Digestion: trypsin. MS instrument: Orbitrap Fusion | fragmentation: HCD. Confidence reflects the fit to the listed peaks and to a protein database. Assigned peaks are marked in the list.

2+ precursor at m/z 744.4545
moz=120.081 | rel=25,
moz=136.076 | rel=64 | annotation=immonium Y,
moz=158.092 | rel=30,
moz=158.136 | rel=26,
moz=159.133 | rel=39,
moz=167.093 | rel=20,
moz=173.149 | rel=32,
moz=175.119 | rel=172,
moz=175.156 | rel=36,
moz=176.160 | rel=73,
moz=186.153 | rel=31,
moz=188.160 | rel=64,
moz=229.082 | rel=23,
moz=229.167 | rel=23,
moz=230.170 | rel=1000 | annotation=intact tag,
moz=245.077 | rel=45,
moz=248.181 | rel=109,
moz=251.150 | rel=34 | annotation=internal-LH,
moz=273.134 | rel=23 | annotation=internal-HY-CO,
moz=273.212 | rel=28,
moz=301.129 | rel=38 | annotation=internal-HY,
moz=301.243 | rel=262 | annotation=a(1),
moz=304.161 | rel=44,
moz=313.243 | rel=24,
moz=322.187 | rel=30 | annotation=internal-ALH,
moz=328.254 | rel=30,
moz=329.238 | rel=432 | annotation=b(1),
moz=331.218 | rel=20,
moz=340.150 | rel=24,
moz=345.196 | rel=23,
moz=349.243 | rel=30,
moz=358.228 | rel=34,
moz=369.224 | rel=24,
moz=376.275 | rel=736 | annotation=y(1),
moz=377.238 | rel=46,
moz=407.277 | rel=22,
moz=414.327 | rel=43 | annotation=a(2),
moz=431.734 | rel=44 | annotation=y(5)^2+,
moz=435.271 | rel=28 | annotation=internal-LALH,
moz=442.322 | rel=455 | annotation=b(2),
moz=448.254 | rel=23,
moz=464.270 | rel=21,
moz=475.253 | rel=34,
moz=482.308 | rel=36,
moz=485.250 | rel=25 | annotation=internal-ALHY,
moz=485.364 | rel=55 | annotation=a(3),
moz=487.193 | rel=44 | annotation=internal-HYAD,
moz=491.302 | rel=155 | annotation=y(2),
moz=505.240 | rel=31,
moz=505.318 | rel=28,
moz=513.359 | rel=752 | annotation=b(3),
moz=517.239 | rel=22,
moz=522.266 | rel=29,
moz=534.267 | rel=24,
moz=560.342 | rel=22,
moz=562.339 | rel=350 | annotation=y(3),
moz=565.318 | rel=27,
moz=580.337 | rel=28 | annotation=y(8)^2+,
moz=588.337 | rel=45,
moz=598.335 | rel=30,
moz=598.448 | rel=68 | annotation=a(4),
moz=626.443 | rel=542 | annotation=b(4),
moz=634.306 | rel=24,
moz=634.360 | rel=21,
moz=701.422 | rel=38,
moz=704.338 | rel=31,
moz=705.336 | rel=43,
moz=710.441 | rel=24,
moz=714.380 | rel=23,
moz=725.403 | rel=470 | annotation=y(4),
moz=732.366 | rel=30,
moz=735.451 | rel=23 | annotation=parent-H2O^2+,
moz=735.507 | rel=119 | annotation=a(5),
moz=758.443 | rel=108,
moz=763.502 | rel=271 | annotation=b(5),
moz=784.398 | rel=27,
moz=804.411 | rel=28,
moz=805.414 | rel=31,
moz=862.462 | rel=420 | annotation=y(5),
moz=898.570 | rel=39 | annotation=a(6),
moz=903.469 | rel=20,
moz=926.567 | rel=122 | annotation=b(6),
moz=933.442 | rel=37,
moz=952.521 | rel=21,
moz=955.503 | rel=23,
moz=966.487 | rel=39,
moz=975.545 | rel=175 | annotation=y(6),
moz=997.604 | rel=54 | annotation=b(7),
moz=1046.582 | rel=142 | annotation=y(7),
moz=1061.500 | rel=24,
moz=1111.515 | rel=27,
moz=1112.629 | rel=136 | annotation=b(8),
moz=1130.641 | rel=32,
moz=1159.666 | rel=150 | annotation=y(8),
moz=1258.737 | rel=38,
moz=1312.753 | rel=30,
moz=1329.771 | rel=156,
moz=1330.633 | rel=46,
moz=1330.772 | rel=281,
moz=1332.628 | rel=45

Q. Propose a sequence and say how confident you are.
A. (+229.16)-VLALHYADK(+229.16)
Confidence in the match: 0.99
Another precursor seems to contribute: (+229.16)-FSTWTNPSYR (2+, m/z 744.38): y(1) 175.119, b(2) 464.270, y(4) 522.266, b(3) 565.318, b(6) 966.487, y(9) 1111.515